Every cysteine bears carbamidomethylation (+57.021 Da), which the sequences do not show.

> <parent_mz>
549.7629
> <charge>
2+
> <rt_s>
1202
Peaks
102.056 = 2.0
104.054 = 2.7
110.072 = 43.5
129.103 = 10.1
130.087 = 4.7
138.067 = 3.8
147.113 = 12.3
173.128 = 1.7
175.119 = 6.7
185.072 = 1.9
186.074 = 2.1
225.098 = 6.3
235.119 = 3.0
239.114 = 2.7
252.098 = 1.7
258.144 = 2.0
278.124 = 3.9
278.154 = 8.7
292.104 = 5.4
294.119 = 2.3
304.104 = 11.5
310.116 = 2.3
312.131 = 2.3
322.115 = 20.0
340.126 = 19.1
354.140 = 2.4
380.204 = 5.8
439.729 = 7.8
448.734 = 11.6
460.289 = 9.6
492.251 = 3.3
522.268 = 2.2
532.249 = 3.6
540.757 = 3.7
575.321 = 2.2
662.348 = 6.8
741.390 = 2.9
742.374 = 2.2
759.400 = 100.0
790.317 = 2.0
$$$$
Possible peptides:
1) DSHPSDALTR [99%]
Molecular formula: C44H71N15O18; Calculated monoisotopic mass: 1097.5102 Da; Mass error: +1.0 ppm; Explained intensity: 74%; Backbone bonds with an ion: 7 of 9; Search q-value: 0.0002; Protein match: Very long-chain specific acyl-CoA dehydrogenase, mitochondrial (ACADVL, P49748); Residues: 53-62; Organism: Homo sapiens
Fragment matches: 110.072 -> imm(H), 175.119 -> y1, 225.098 -> int. SH, 235.119 -> int. HP, 312.131 -> a3, 322.115 -> b3-H2O, 340.126 -> b3, 380.204 -> y7^2, 439.729 -> y8-H2O^2, 448.734 -> y8^2, 460.289 -> y4, 492.251 -> y9^2, 540.757 -> p-H2O^2, 575.321 -> y5, 662.348 -> y6, 741.390 -> y7-H2O, 742.374 -> y7-NH3, 759.400 -> y7

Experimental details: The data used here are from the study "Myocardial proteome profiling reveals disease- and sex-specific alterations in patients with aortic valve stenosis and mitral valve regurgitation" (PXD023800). Origin (species): Homo sapiens. Cleavage enzyme: trypsin. The data were collected using HCD fragmentation.